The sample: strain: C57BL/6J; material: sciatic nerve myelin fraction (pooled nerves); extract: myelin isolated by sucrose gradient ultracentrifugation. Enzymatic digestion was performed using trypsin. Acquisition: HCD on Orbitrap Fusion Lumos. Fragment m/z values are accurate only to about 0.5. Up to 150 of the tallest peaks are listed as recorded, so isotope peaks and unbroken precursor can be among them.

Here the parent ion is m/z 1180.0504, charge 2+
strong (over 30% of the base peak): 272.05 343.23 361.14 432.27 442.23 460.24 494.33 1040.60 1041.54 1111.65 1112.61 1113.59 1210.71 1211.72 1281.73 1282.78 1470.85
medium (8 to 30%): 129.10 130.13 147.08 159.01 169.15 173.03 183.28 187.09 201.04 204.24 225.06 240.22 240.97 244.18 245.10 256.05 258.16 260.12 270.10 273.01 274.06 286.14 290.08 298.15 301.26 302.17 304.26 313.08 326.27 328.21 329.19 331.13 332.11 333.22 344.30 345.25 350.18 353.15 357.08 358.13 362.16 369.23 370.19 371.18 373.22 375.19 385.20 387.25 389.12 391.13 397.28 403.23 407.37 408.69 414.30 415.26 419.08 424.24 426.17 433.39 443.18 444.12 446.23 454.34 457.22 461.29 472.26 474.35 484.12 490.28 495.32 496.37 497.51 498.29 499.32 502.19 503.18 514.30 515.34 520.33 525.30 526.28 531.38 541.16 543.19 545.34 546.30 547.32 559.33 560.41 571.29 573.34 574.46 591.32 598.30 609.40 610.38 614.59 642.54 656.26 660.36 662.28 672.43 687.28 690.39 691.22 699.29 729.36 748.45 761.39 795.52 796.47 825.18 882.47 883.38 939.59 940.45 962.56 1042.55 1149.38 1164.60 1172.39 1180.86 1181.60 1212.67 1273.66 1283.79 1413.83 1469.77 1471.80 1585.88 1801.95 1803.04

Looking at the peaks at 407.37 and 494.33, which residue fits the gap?
The difference is 86.96, which corresponds to serine (S), residue mass 87.03.

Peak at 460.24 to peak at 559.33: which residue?
The gap comes to 99.09. The residue that fits is valine (V), residue mass 99.07.

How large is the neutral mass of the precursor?
That works out to 2358.086 Da: (m/z − 1.00728) × 2.

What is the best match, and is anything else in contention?
VSCLGVTDDGMAVATGSWDSFLK
P(correct): 99%
Other possibilities: nothing close

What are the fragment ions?
1111.65 → y10
460.24 → b5
494.33 → y4
1040.60 → y9
1281.73 → y12
1210.71 → y11
442.23 → b5-H2O
432.27 → a5
939.59 → y8
169.15 → b2-H2O
609.40 → y5
531.38 → a6
1469.77 → y14
147.08 → y1
260.12 → y2
495.32 → y4 isotope
795.52 → y6
559.33 → b6
461.29 → b5 isotope
187.09 → b2
130.13 → y1-NH3
882.47 → y7
407.37 → y3
660.36 → b7
385.20 → b4-H2O
290.08 → b3
403.23 → b4